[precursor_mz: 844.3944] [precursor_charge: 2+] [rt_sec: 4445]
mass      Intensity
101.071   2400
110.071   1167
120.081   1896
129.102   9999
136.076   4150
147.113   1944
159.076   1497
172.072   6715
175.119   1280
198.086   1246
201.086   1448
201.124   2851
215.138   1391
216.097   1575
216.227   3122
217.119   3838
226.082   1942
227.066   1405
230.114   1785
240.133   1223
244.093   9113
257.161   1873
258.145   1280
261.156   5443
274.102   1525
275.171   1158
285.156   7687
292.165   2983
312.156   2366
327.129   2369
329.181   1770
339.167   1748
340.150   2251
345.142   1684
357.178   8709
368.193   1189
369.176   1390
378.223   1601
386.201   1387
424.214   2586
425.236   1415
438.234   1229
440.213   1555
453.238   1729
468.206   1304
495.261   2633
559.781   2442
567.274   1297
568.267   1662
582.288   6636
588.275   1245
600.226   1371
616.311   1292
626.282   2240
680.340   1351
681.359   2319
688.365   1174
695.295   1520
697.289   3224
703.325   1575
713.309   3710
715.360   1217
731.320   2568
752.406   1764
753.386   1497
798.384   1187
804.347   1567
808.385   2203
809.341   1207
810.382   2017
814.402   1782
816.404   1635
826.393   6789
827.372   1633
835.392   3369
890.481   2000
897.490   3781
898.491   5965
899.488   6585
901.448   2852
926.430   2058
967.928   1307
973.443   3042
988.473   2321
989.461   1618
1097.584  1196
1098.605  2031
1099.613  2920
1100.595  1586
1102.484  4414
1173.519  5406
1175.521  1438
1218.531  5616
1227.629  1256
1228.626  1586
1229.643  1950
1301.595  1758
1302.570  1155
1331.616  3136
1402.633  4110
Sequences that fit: {"QDILDDSGYVSAYKN": "99%"}
Mods: none | Formula: C73H110N18O28 | Calculated mass: 1686.7737 Da | Protein: Tubulin polymerization-promoting protein family member 3 (Tppp3, Q9CRB6) | Neutral mass: 1686.774 Da
Peaks accounted for:
mz,ion
261.16,y2
424.21,y3
495.26,y4
582.29,y5
681.36,y6
901.45,y8
988.47,y9
1218.53,y11
1331.62,y12
244.09,b2
357.18,b3
226.08,b2-H2O
227.07,b2-NH3
339.17,b3-H2O
340.15,b3-NH3
453.24,b4-NH3
567.27,b5-H2O
568.27,b5-NH3
1175.52,b11-H2O
101.07,a1
216.10,a2
329.18,a3
835.39,precursor-H2O++
240.13,internal VSA-H2O
258.15,internal VSA
136.08,imm(Y)

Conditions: Sample: Mus musculus. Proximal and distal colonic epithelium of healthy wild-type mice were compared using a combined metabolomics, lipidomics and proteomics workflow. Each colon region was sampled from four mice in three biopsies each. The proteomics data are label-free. Conditions of this sample: genotype: wild type; health: healthy. Proteolytic enzyme: trypsin. Instrument: Q Exactive HF-X; fragmentation: HCD.